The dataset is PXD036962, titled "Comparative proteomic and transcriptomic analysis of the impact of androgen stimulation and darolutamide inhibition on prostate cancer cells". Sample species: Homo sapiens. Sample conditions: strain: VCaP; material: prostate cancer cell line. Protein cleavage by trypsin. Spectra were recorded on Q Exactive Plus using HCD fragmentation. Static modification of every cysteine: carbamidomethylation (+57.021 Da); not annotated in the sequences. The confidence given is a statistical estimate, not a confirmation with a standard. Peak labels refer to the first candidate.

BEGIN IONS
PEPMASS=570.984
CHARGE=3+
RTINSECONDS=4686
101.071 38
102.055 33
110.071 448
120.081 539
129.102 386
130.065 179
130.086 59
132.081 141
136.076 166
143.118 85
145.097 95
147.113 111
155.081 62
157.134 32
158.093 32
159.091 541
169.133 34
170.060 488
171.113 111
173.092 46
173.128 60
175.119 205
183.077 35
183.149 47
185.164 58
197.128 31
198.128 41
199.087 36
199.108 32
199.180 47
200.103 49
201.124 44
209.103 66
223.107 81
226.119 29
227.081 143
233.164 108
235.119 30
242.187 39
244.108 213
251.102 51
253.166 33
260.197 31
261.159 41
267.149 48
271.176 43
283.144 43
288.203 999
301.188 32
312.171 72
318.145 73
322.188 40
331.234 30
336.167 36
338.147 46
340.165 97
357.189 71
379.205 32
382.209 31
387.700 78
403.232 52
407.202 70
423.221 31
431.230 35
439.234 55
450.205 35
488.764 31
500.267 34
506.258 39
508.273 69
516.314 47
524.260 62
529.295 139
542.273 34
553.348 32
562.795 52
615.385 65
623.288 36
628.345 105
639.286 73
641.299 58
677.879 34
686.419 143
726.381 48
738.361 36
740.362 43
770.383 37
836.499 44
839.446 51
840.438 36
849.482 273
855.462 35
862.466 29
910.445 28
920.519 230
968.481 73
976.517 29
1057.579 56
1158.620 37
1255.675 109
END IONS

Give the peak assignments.
imm(H)	110.071
imm(Y)	136.076
internal GL-CO	143.118
y1-NH3	158.093
imm(W)	159.091
internal VP-CO	169.133
internal GL	171.113
y1	175.119
internal VP	197.128
internal PT	199.108
internal HA	209.103
b2	244.108
y2-NH3	271.176
y2	288.203
internal PTH	336.167
b3	357.189
y3	403.232
internal PTHA	407.202
y4	516.314
y9++	529.295
y5	615.385
y11++	628.345
internal PTHAYA	641.299
y12++	677.879
y6	686.419
y7	849.482
b8	862.466
y8	920.519
y9	1057.579
y10	1158.620
y11	1255.675

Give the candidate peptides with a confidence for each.
WGLVPTHAYAVLDIR
Assignment confidence: 99%